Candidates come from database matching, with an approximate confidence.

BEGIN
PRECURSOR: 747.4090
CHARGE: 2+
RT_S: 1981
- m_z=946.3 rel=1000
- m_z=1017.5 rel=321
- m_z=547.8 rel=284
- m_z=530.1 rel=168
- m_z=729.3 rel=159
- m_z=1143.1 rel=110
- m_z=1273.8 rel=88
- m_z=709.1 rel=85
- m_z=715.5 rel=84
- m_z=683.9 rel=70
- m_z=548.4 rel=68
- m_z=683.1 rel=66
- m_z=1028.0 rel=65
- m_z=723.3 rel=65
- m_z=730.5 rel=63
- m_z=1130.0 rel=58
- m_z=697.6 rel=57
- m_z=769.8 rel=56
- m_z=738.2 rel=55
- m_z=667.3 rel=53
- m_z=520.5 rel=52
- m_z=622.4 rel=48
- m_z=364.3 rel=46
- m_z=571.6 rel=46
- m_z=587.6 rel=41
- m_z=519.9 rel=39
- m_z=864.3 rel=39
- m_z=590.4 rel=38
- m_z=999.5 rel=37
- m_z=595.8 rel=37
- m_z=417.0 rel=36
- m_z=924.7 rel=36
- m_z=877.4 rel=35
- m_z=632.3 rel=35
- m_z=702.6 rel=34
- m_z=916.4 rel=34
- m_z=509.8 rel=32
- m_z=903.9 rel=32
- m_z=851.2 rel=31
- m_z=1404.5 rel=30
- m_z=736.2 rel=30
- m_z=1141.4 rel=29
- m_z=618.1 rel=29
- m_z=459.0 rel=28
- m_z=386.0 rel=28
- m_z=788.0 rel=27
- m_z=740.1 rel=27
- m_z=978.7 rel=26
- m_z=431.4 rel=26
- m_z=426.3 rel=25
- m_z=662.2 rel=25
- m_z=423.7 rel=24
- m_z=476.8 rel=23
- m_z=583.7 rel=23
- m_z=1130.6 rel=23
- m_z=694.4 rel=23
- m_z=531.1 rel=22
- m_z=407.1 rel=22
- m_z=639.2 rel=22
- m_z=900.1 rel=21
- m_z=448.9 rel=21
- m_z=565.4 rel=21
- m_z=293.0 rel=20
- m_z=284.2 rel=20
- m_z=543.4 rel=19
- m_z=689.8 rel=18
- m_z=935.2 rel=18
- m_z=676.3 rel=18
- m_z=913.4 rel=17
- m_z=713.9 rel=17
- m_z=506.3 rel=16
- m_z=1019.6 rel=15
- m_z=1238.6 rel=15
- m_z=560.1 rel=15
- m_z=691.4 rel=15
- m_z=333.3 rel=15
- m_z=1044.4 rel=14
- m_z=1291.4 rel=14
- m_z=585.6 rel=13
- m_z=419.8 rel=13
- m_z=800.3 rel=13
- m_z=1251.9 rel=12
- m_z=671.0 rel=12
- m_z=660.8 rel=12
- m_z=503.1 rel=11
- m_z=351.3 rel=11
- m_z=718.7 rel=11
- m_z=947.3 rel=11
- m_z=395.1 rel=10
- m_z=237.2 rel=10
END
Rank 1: SYILAPTGLQVGM[Oxidation]K
How sure: confident
Molecular formula: C67H112N16O20S
Precursor error: +5.0 ppm
Matched intensity: 43%
Bonds covered: 4 of 13
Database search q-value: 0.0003
Protein match: Large ribosomal subunit protein uL2 (rplB, B2UMT7)
Order taken from the database: S1-Y2, P6-K14
Peak identities: 946.3 y9, 1017.5 y10, 1130.6 y11, 622.4 y12^2+, 364.3 b3, 548.4 b5, 999.5 y10-18, 530.1 b5-18, 729.3 b7-17, 520.5 a5, 531.1 b5-18 13C, 730.5 b7-17 13C, 947.3 y9 13C

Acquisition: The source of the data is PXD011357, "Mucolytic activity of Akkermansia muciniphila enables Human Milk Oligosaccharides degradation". Organism of origin: Akkermansia muciniphila ATCC BAA-835. The study asks whether Akkermansia muciniphila can grow on human milk and degrade human milk oligosaccharides using its mucin-degrading enzymes. Label-free proteomics compared cells grown in basal medium with purified mucin (15 h) against cells grown with 10% human milk (48 h), with 4 biological replicates each and each gel lane cut into three slices. The sample: strain: Muc T (ATCC BAA-835); material: cells; genotype: wild type; medium: basal medium with 0.5% purified mucin; time: 15 h. Digestion: trypsin. Measured on LTQ Orbitrap (CID). Low-resolution MS/MS; allow 0.5 m/z on fragment masses.